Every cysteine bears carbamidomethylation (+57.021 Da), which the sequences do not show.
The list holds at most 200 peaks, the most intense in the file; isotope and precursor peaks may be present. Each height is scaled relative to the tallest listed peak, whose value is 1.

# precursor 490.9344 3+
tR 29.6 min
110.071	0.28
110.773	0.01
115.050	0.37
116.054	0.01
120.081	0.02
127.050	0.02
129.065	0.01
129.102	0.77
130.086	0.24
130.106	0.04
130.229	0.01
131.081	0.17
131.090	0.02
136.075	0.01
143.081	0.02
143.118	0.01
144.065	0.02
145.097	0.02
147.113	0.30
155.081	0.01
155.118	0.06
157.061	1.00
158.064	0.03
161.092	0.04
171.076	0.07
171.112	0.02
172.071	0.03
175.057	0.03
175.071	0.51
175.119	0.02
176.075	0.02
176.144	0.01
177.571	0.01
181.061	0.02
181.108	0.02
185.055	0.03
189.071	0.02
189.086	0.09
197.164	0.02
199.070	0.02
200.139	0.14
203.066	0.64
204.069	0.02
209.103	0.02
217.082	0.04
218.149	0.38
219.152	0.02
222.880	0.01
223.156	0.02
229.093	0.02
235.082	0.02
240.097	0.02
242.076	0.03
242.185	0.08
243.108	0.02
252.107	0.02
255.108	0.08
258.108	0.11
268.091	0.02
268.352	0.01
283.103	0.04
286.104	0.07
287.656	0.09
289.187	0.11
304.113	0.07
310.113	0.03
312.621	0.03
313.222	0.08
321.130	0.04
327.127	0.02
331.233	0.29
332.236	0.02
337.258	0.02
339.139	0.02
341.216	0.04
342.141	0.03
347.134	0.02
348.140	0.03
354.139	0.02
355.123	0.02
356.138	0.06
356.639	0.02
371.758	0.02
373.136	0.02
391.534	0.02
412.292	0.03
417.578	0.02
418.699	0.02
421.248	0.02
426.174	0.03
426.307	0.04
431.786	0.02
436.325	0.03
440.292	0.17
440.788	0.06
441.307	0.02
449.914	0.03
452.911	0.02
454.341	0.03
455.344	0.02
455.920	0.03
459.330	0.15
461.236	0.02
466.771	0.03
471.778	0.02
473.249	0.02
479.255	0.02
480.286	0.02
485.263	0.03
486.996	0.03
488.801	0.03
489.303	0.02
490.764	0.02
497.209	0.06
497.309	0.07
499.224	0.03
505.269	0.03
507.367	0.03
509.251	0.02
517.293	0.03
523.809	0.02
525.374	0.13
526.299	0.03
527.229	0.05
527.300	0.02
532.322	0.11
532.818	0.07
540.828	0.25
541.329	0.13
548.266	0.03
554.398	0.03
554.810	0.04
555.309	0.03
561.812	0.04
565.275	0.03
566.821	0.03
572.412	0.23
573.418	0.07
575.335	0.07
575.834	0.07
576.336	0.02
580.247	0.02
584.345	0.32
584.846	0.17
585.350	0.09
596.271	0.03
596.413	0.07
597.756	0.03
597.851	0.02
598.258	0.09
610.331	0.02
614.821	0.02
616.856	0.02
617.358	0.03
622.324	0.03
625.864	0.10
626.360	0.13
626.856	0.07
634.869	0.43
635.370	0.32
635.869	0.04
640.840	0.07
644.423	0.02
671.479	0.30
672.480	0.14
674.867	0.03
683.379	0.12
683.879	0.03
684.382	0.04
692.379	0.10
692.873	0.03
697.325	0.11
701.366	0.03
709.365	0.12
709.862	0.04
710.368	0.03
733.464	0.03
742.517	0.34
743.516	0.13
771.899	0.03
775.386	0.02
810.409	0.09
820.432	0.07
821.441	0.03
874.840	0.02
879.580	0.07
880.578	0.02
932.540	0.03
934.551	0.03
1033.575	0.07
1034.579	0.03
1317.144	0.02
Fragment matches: 147.113 y(1) +K, 218.149 y(2) +A, 331.233 y(3) +L, 459.330 y(4) +K, 572.412 y(5) +L, 671.479 y(6) +V, 742.517 y(7) +A, 371.758 y(7)(2+), 879.580 y(8) +H, 440.292 y(8)(2+), 497.309 y(9)(2+) +N, 540.828 y(10)(2+) +S, 584.345 y(11)(2+) +S, 634.869 y(12)(2+) +T, 692.379 y(13)(2+) +D, 203.066 b(2) +SD, 304.113 b(3) +T, 129.102 y(1)-18, 130.086 y(1)-17, 200.139 y(2)-18, 313.222 y(3)-18, 488.801 y(9)-17(2+), 575.335 y(11)-18(2+), 575.834 y(11)-17(2+), 625.864 y(12)-18(2+), 626.360 y(12)-17(2+), 683.379 y(13)-18(2+), 185.055 b(2)-18, 286.104 b(3)-18, 373.136 b(4)-18, 356.138 b(7)-18(2+), 175.071 a(2), 485.263 precursor-17(3+), 143.118 AV-28 internal, 161.092 TS-28 internal, 171.076 TS-18 internal, 171.112 AV internal, 181.108 HA-28 internal, 189.086 TS internal, 199.070 DT-18 internal, 209.103 HA internal, 217.082 DT internal, 242.185 LK internal, 252.107 NH internal, 321.130 SNH-18 internal, 339.139 SNH internal, 412.292 AVLK internal, 426.174 SSNH internal, 426.307 LKLA internal, 454.341 VLKL internal, 110.071 imm. H, 130.106 y(1)-18 isotope, 176.075 a(2) isotope, 204.069 b(2) isotope, 219.152 y(2) isotope, 332.236 y(3) isotope, 356.639 b(7)-18(2+) isotope, 489.303 y(9)-17(2+) isotope, 541.329 y(10)(2+) isotope, 573.418 y(5) isotope, 576.336 y(11)-17(2+) isotope, 584.846 y(11)(2+) isotope, 585.350 y(11)(2+) 2nd isotope, 626.856 y(12)-17(2+) isotope, 635.370 y(12)(2+) isotope, 635.869 y(12)(2+) 2nd isotope, 672.480 y(6) isotope, 683.879 y(13)-18(2+) isotope, 684.382 y(13)-18(2+) 2nd isotope, 743.516 y(7) isotope, 880.578 y(8) isotope
Possible peptides:
#1 SDTSSNHAVLKLAK [near certain, 99%]
Share of listed intensity explained: 62%; Backbone bonds with an ion: 13 of 13; Protein match: Complement C1q tumor necrosis factor-related protein 3 (C1QTNF3, Q9BXJ4); Species: Homo sapiens; Stretches of unproven order: none

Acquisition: Species of origin: Homo sapiens. Digestion protease: trypsin. How were the ions fragmented? By HCD.